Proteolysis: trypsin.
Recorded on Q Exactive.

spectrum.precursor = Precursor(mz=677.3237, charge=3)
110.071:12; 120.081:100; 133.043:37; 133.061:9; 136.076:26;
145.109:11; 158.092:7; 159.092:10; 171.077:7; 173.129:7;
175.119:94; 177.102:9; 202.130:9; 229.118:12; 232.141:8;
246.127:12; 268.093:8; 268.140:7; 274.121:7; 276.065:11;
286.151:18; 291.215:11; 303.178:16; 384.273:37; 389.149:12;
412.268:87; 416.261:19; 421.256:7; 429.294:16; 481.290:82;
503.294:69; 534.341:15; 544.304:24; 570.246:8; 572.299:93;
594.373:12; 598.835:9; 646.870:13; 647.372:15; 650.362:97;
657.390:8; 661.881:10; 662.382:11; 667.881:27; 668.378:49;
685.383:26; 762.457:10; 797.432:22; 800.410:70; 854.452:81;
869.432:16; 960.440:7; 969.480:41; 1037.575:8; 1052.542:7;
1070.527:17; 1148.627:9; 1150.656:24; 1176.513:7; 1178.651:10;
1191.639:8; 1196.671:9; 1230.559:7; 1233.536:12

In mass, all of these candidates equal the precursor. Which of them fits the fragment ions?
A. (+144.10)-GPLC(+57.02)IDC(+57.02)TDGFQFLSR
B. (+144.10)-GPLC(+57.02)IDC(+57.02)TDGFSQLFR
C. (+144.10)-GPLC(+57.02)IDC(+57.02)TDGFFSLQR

Answer: C
Matches (b and y ions) = 15 for A, 15 for B and 18 for C.

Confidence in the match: 99%
Marked peaks: Imm-F (120.08), Imm-C(cam) (133.04), cleaved tag (145.11), y1-NH3 (158.09), y1 (175.12), b1 (202.13), ID internal (229.12), LC(+57.02)-CO internal (246.13), LC(+57.02) internal (274.12), DC(+57.02) internal (276.07), y2-NH3 (286.15), y2 (303.18), a3 (384.27), C(+57.02)ID internal (389.15), b3 (412.27), y3 (416.26), y4 (503.29), a4 (544.30), b4 (572.30), y5 (650.36), a5 (657.39), b5 (685.38), y6 (797.43), b6 (800.41), y7 (854.45), b7 (960.44), y8 (969.48), y9 (1070.53), b9 (1176.51), y10 (1230.56), b10 (1233.54)